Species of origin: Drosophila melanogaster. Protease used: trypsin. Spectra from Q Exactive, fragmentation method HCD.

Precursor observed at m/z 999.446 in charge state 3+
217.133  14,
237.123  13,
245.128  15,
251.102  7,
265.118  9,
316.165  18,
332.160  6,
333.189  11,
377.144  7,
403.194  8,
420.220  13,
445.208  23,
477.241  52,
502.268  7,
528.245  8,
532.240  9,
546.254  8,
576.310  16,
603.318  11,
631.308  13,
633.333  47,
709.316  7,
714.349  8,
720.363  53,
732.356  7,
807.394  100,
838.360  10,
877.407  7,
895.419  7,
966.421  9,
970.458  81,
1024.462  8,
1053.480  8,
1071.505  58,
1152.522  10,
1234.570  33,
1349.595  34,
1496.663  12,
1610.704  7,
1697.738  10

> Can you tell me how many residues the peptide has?
Its length is 27 residues.

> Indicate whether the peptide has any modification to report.
No, nothing to report.

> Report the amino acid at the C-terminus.
Arginine (R)

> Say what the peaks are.
333.189 is y(3), 420.220 is y(4), 477.241 is y(5), 576.310 is y(6), 633.333 is y(7), 720.363 is y(8), 807.394 is y(9), 970.458 is y(10), 1071.505 is y(11), 1234.570 is y(12), 1349.595 is y(13), 1496.663 is y(14), 1610.704 is y(15), 1697.738 is y(16), 966.421 is y(26)^3+, 502.268 is b(5), 631.308 is b(6), 732.356 is b(7), 895.419 is b(8), 1024.462 is b(9), 1152.522 is b(10), 316.165 is y(3)-NH3, 403.194 is y(4)-NH3, 714.349 is b(7)-H2O, 877.407 is b(8)-H2O, 217.133 is int(PF-CO), 237.123 is int(TY-CO), 245.128 is int(PF), 251.102 is int(YS), 265.118 is int(TY), 332.160 is int(SPF), 377.144 is int(NFD), 445.208 is int(PFAE), 546.254 is int(PFAET), 709.316 is int(PFAETY)

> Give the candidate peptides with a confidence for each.
VSPFAETYEQFSNFDYTYSSGVGSGTR [99%]